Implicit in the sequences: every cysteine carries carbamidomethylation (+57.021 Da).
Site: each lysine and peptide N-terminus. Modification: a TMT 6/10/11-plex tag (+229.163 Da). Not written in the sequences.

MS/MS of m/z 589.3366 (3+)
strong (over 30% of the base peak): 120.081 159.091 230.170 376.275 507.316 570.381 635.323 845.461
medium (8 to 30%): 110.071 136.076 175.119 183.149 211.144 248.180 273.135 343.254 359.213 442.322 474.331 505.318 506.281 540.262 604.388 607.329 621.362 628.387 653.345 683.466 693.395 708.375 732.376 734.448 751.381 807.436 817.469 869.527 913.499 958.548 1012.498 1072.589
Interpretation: LVQLADMLLNHNR
Conf.: 99%
Modifications: only the fixed ones; Elemental formula: C74[13C]4H133N22[15N]O21S; Theoretical neutral mass: 1764.9872 Da; Share of listed intensity explained: 27%; Cleavages seen: 9 of 12; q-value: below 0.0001; Taxon: Mus musculus; Residues the ladder does not order: M7-L8, N10-N12
Peak assignments:
- 175.119: y1
- 540.262: y4
- 653.345: y5
- 1012.498: y8
- 343.254: b1
- 442.322: b2
- 570.381: b3
- 683.466: b4
- 869.527: b6
- 110.071: H immonium
- 230.170: whole tag
Apparently also in the isolation window: EFEPLLNWMK, 3+, precursor 589.00. Ions: y1 376.275, b2 506.281, y2 507.316, b3 635.323, y3 693.395, b4 732.376, y4 807.436, b5 845.461, b6 958.548, b7 1072.589

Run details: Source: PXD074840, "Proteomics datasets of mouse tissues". The biological source of the sample is Mus musculus. Recorded for this sample: strain: C57BL/6N; sex: male and female mixed in TMT set. Digestion of the proteins employed trypsin. MS/MS on Orbitrap Exploris 240, fragmentation by HCD.